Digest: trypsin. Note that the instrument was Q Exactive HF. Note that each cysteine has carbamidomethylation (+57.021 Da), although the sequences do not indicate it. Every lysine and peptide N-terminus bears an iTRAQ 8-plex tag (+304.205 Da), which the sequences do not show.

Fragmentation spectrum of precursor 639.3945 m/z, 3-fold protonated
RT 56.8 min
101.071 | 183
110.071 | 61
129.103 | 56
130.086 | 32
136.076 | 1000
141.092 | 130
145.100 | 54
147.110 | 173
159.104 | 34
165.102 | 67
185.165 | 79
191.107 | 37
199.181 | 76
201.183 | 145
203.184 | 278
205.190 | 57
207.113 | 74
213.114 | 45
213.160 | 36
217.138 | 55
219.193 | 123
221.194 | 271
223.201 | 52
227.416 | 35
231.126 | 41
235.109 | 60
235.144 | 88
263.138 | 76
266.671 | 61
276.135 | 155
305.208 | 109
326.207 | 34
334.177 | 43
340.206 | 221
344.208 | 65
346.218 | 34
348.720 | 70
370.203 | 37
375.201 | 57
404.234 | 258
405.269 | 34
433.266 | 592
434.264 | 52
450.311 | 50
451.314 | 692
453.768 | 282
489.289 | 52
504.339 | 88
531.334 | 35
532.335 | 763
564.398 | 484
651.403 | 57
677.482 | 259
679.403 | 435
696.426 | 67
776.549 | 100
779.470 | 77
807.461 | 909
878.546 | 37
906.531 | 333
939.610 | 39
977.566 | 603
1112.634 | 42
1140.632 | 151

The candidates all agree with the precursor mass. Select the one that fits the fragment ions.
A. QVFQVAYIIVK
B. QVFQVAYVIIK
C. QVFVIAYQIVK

B
Matched b and y ion counts: 10 for A, 12 for B and 4 for C.

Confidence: secure, 99%
Peak assignments: 101.071 [Q immonium] | 136.076 [Y immonium] | 185.165 [VI-CO internal] | 213.160 [VI internal] | 235.144 [YV-CO internal] | 263.138 [YV internal] | 276.135 [FQ internal] | 305.208 [whole tag] | 375.201 [VFQ internal] | 405.269 [a1] | 433.266 [b1] | 451.314 [y1] | 504.339 [a2] | 532.335 [b2] | 564.398 [y2] | 651.403 [a3] | 677.482 [y3] | 679.403 [b3] | 776.549 [y4] | 779.470 [a4] | 807.461 [b4] | 906.531 [b5] | 939.610 [y5] | 977.566 [b6] | 1112.634 [a7] | 1140.632 [b7]